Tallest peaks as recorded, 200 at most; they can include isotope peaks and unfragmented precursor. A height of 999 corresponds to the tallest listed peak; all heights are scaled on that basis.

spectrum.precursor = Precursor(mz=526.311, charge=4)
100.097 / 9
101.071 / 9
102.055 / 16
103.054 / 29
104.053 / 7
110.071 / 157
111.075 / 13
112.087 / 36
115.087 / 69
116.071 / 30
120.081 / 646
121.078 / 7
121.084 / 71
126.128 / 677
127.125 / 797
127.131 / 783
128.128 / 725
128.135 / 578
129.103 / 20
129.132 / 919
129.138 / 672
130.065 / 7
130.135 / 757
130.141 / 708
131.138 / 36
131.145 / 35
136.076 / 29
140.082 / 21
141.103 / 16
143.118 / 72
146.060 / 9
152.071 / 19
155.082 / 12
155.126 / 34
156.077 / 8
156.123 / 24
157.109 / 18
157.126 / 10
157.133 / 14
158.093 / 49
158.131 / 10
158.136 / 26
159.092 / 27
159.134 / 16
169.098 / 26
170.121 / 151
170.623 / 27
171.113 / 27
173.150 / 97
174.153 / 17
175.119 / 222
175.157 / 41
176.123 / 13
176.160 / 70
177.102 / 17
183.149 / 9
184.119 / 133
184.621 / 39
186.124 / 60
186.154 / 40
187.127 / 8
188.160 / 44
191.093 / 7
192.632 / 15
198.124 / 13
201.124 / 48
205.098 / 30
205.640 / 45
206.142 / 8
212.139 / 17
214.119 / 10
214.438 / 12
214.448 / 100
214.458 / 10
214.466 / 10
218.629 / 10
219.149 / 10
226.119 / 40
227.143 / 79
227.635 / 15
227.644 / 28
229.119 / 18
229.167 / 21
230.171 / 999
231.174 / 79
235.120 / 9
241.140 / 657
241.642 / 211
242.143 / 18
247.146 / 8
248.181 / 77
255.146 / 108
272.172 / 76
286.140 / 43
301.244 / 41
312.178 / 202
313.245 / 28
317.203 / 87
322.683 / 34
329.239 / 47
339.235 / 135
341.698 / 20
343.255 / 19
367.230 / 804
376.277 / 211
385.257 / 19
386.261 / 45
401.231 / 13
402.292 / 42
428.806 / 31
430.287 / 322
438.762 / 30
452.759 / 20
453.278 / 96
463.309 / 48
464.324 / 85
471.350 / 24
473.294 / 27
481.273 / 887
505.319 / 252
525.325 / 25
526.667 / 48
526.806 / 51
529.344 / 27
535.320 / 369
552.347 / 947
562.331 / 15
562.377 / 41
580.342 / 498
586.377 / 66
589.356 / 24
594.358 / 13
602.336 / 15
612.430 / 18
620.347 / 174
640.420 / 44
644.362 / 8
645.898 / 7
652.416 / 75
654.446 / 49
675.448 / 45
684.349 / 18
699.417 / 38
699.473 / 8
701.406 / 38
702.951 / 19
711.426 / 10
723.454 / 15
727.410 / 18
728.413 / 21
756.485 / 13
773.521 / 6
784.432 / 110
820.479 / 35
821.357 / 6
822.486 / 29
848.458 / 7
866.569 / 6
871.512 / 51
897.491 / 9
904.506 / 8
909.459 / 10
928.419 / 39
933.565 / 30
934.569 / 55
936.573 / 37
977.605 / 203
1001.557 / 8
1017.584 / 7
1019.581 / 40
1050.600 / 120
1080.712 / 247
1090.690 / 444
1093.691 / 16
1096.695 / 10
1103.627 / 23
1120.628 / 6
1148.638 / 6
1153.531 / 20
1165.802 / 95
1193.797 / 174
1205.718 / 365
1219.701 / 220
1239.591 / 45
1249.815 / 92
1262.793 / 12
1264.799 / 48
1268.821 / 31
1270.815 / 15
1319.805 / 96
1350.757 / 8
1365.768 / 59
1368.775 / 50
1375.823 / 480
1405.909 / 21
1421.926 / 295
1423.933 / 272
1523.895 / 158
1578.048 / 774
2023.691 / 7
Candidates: {"[TMT6plex]-HNVFGLDLK[TMT6plex]DEK[TMT6plex]": 0.99}
Calculated monoisotopic mass: 2101.2140 Da; Explained intensity: 68%; Bonds covered: 11 of 11; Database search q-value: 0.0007; Source protein: Probable ATP-dependent RNA helicase DDX10 (DDX10, Q13206); Location: 641-652; Protein's organism: Homo sapiens; Neutral mass: 2101.215 Da; Order taken from the database: none
Ion assignments: 376.277 (y1) | 505.319 (y2) | 620.347 (y3) | 977.605 (y4) | 1090.690 (y5) | 1205.718 (y6) | 1375.823 (y8) | 367.230 (b1) | 184.119 (b1(2+)) | 481.273 (b2) | 241.140 (b2(2+)) | 580.342 (b3) | 727.410 (b4) | 784.432 (b5) | 602.336 (y3-H2O) | 594.358 (y6-H2O(2+)) | 562.331 (b3-H2O) | 339.235 (a1) | 453.278 (a2) | 552.347 (a3) | 699.417 (a4) | 143.118 (int GL-CO) | 171.113 (int GL) | 177.102 (int FG-CO) | 186.124 (int NV-CO) | 201.124 (int LD-CO) | 205.098 (int FG) | 214.119 (int NV) | 219.149 (int VF-CO) | 229.119 (int LD) | 247.146 (int VF) | 286.140 (int GLD) | 471.350 (int LK[TMT6plex]) | 473.294 (int K[TMT6plex]D) | 586.377 (int DLK[TMT6plex]) | 701.406 (int DLK[TMT6plex]D) | 102.055 (imm. E) | 110.071 (imm. H) | 120.081 (imm. F) | 230.171 (whole tag) | 126.128 (reporter ion) | 127.125 (reporter ion) | 127.131 (reporter ion) | 128.128 (reporter ion) | 128.135 (reporter ion) | 129.132 (reporter ion) | 129.138 (reporter ion) | 130.135 (reporter ion) | 130.141 (reporter ion) | 131.138 (reporter ion) | 131.145 (reporter ion) | 111.075 (imm. H isotope) | 121.084 (imm. F isotope) | 184.621 (b1(2+) isotope) | 187.127 (int NV-CO isotope) | 231.174 (whole tag isotope) | 241.642 (b2(2+) isotope) | 242.143 (b2(2+) 2nd isotope)

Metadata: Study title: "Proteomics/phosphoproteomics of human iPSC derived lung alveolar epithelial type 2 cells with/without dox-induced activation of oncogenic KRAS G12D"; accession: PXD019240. The sample originates from Homo sapiens. Recorded for this sample: strain: iPSC line with NKX2-1 GFP and SFTPC tdTomato reporters; material: iPSC-derived alveolar epithelial type 2 cells; genotype: doxycycline-inducible KRAS G12D in AAVS1; extract: whole proteome; tmt mix: doxycycline vs vehicle. The proteins underwent trypsin digestion. MS/MS acquired on Q Exactive HF-X. The peak lists were processed by MaxQuant, which moves fragments of known charge to their 1+ m/z.